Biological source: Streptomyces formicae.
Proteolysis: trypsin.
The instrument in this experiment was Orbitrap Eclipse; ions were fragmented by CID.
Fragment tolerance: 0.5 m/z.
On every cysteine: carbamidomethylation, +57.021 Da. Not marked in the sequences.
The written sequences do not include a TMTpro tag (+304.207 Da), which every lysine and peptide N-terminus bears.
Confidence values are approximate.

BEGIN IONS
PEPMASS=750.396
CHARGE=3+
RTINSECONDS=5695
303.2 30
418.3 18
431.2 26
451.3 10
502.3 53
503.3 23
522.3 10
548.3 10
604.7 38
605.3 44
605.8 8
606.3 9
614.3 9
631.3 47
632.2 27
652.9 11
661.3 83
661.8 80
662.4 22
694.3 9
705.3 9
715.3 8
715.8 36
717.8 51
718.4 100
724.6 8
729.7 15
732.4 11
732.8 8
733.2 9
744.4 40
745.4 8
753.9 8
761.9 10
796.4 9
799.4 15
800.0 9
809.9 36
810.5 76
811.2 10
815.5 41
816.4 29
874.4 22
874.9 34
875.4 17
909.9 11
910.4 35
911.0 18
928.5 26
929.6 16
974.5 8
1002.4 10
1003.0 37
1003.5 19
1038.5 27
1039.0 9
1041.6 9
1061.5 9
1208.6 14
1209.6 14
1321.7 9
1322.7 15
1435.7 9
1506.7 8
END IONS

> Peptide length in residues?
Number of residues: 19.

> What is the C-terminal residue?
The residue is arginine (R).

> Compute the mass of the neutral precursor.
By the relation M = (m/z − 1.00728) × 3, M is 2248.166 Da.

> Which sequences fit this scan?
IGPSDGDDFLLAIEAQGAR
Match confidence: 0.99

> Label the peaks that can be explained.
- 303.2: y3
- 418.3: b1
- 431.2: y4
- 502.3: y5
- 503.3: y5 M+1
- 605.3: b9^2+
- 614.3: y6-NH3
- 631.3: y6
- 661.3: b10^2+
- 717.8: b11^2+
- 744.4: y7
- 745.4: y7 M+1
- 809.9: b13^2+
- 815.5: y8
- 874.9: b14^2+
- 910.4: b15^2+
- 928.5: y9 or b7-H2O
- 974.5: b16^2+
- 1003.0: b17^2+
- 1038.5: b18^2+
- 1041.6: y10
- 1061.5: b8
- 1208.6: b9
- 1321.7: b10

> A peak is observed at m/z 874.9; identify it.
m/z 874.9: b14^2+, the first 14 residues (IGPSDGDDFLLAIE), charge 2+.

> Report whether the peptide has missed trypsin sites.
No missed cleavages.

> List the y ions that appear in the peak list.
y3, y4, y5, y6, y7, y8 and y10.